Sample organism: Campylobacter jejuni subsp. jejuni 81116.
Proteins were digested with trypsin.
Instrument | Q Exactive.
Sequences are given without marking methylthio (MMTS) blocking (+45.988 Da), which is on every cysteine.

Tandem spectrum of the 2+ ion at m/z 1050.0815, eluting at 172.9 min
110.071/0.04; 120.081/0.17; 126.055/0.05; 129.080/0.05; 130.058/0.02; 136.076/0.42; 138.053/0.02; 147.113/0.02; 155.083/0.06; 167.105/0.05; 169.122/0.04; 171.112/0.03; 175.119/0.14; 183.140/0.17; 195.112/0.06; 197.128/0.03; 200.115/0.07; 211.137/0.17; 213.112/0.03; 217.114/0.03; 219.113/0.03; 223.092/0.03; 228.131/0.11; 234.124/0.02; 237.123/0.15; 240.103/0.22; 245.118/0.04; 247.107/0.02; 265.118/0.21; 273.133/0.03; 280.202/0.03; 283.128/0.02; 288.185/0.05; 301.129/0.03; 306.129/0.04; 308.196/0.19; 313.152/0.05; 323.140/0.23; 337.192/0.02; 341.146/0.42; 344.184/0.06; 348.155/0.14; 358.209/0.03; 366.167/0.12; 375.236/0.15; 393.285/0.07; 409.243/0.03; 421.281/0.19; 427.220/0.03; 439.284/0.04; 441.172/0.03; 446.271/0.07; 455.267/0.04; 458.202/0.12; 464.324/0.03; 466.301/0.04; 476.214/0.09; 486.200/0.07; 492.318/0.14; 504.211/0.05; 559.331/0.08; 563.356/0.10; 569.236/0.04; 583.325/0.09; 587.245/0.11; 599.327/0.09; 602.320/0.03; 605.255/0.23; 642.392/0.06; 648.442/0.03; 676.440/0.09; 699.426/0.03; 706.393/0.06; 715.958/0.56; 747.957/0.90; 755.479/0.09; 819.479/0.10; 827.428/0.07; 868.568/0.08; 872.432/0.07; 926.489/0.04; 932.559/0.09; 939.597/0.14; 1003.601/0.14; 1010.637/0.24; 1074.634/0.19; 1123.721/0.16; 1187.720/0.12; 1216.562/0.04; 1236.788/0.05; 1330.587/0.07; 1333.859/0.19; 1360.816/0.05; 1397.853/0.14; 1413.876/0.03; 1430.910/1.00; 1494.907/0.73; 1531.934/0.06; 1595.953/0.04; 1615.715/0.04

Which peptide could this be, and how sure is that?
[-17.0265]-QQTYTPPLLAAILM[+15.9949]LASLR
Confidence: 0.99
Lower-ranked matches: none close

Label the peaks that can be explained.
1430.910: y(14)-CH4SO; 747.957: y(14)^2; 1494.907: y(14); 715.958: y(14)-CH4SO^2; 341.146: b(3); 136.076: immonium Y; 1010.637: y(10)-CH4SO; 605.255: b(5); 1333.859: y(13)-CH4SO; 421.281: internal PPLL; 1074.634: y(10); 308.196: internal PPL; 1123.721: y(11)-CH4SO; 375.236: y(3); 175.119: y(1); 939.597: y(9)-CH4SO; 1397.853: y(13); 348.155: internal TYT-H2O; 1003.601: y(9); 492.318: internal PPLLA; 366.167: internal TYT; 1187.720: y(11); 587.245: b(5)-H2O; 819.479: y(7); 563.356: internal PPLLAA; 755.479: y(7)-CH4SO; 932.559: y(8); 476.214: a(4); 486.200: b(4)-H2O; 446.271: y(4); 706.393: y(6); 642.392: y(12)-NH3^2; 504.211: b(4); 313.152: a(3); 466.301: internal PLLAA; 1595.953: y(15); 699.426: y(13)^2; 409.243: internal TPPL; 358.209: y(3)-NH3

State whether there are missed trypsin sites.
No, none.

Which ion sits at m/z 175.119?
m/z 175.119 is identified as y(1), representing the last residue (R), charge 1+.

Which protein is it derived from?
Uncharacterized protein (F8Y55_05970, A0A624F5U1), residues 52 to 70 (shared; other genes: 1).

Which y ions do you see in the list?
y1, y3, y4, y6, y7, y8, y9, y10, y11, y13, y14 and y15.